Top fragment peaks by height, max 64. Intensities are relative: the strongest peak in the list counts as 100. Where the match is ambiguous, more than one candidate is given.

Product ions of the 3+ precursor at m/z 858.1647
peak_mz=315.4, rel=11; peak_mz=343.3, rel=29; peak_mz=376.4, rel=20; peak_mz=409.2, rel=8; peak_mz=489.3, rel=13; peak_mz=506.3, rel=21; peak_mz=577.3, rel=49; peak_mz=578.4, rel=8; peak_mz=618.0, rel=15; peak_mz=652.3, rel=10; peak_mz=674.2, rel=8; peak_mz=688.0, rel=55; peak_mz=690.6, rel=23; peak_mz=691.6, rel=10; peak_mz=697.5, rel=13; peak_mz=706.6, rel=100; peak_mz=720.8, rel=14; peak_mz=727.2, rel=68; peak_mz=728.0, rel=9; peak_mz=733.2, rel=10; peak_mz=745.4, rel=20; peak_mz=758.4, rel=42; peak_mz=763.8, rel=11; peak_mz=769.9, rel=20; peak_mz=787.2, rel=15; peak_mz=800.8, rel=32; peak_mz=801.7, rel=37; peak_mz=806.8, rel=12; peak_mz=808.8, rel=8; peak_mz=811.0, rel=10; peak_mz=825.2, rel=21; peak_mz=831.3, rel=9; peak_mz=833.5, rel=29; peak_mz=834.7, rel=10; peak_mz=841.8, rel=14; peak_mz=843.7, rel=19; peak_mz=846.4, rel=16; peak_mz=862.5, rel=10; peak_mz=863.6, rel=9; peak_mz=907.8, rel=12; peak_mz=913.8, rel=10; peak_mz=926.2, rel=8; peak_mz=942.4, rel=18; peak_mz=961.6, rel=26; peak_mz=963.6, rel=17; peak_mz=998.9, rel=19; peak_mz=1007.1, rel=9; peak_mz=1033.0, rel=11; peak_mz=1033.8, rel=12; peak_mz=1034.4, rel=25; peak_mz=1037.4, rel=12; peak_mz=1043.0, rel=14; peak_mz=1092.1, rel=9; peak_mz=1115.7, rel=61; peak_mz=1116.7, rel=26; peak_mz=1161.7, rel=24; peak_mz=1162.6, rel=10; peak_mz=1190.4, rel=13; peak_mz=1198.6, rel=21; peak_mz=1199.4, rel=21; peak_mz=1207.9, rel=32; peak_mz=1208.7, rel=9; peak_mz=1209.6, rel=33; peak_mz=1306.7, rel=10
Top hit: (tmt)-IYAIGDVAEGRPELTPTAIK(tmt) 0.99
Modified residues: a TMT 6/10/11-plex tag on the N-terminus and a TMT 6/10/11-plex tag on K20; Theoretical neutral mass: 2571.4678 Da; Error: +1.7 ppm; Cleavages seen: 14 of 19; Source protein: Thioredoxin reductase 2, mitochondrial (Txnrd2, Q9JLT4); Position in protein: 354-373; Taxon: Mus musculus; Measured neutral mass: 2571.472 Da; Residues the ladder does not order: A8-E9, G10-R11, P12-E13, L14-T15, P16-T17
Fragment annotation: 376.4: y1; 489.3: y2; 758.4: y5; 1198.6: y9; 706.6: y11²⁺; 806.8: y13²⁺; 913.8: y15²⁺; 942.4: y16²⁺; 998.9: y17²⁺; 1115.7: y19²⁺; 343.3: b1; 506.3: b2; 577.3: b3; 690.6: b4; 862.5: b6; 961.6: b7; 1161.7: b9; 688.0: b11²⁺; 800.8: b13²⁺; 1007.1: b17²⁺; 1043.0: b18²⁺; 315.4: a1; 578.4: b3 iso1; 691.6: b4 iso1; 1162.6: b9 iso1

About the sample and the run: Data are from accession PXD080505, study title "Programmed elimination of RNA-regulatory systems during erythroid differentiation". Organisms in this study: Homo sapiens and Mus musculus. Experimental condition: material: sorted blood reticulocytes; method: TMT multiplexed, SPS-MS3 with FAIMS; fraction: BPRP fraction 10. Peptides were produced with trypsin as the protease. Fragmentation mode: CID. The fragment scans are low resolution (about ±0.5 m/z).